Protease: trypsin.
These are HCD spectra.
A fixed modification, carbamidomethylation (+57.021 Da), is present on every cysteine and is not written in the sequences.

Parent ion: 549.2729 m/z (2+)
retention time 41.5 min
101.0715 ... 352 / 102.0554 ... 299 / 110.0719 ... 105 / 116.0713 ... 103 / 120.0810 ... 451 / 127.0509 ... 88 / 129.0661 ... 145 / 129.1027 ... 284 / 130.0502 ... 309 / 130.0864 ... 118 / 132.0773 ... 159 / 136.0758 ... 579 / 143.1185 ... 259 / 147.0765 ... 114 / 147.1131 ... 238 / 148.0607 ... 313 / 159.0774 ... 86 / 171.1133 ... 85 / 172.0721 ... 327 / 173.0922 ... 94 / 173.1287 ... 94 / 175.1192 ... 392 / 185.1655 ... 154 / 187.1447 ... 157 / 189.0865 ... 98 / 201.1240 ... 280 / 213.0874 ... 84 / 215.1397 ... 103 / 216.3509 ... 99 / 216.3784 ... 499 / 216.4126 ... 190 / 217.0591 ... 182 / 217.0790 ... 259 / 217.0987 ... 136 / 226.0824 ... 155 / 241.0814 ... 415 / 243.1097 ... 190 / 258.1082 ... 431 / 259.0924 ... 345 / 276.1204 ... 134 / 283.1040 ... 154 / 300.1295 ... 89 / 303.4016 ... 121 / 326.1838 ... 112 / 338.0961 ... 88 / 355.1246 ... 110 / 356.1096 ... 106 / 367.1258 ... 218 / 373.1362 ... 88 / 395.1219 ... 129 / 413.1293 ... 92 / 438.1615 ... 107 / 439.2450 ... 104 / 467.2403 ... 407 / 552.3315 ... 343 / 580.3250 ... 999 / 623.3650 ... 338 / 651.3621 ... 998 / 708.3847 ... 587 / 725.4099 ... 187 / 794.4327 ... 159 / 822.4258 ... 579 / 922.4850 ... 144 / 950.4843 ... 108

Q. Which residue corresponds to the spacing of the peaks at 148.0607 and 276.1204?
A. The spacing of 128.0597 matches glutamine (Q), whose residue mass is 128.0586.

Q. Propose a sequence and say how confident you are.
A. RFYLAGNQE
Chance of being right: 0.99

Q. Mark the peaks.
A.
* 101.0715 = imm(Q)
* 102.0554 = imm(E)
* 120.0810 = imm(F)
* 129.0661 = internal AG
* 130.0502 = y1-H2O
* 136.0758 = imm(Y)
* 148.0607 = y1
* 172.0721 = internal GN
* 243.1097 = internal NQ
* 258.1082 = y2-H2O
* 259.0924 = y2-NH3
* 276.1204 = y2
* 300.1295 = internal GNQ
* 326.1838 = b5++
* 373.1362 = y3-NH3
* 439.2450 = a3
* 467.2403 = b3
* 552.3315 = a4
* 580.3250 = b4
* 623.3650 = a5
* 651.3621 = b5
* 708.3847 = b6
* 794.4327 = a7
* 822.4258 = b7
* 922.4850 = a8
* 950.4843 = b8

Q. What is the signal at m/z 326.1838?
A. At m/z 326.1838 the ion is b5++, which denotes the first 5 residues (RFYLA), charge 2+.

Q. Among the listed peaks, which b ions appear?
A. b3, b4, b5, b6, b7 and b8.

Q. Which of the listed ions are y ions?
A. y1 and y2.

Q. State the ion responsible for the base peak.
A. m/z 580.3250 is due to b4, that is, the first 4 residues (RFYL), charge 1+.